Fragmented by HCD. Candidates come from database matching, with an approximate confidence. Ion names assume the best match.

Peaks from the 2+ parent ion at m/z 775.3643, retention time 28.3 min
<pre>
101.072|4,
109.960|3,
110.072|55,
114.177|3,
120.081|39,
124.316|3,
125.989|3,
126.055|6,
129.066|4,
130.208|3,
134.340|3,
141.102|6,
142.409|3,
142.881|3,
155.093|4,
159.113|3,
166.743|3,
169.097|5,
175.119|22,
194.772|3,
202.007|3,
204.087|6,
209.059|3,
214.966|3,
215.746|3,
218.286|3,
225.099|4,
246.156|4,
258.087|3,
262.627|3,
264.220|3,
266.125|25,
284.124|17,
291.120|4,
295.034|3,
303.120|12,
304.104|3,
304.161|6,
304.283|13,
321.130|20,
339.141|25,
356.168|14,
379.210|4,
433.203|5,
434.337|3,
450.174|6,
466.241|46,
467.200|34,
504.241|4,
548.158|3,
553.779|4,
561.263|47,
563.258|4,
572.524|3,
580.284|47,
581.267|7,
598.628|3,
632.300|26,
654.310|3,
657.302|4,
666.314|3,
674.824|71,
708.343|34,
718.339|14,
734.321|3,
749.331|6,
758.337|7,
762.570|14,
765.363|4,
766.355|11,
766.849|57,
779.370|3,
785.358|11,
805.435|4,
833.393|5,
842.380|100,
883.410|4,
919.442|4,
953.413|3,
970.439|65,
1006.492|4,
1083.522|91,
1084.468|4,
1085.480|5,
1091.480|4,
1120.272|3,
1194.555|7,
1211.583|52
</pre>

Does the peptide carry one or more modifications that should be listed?
None.

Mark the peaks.
101.072  immonium Q
110.072  immonium H
120.081  immonium F
175.119  y1
225.099  int SH
246.156  y2
266.125  int HQ
321.130  b3-H2O
339.141  b3
379.210  int HQL
450.174  b4-NH3
466.241  y4
467.200  b4
563.258  b5-NH3
580.284  b5
581.267  y5
666.314  y12-NH3²⁺
674.824  y12²⁺
708.343  b6
718.339  y13²⁺
765.363  b7
766.355  prec-H2O²⁺
766.849  prec-NH3²⁺
785.358  y7
842.380  y8
953.413  y9-NH3
970.439  y9
1083.522  y10
1194.555  y11-NH3
1211.583  y11

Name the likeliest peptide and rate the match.
NSHQLQGGFDGYAR
ID confidence: firm, 99%
Close rivals: none in contention

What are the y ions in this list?
y1, y2, y4, y5, y7, y8, y9, y10, y11, y12 and y13.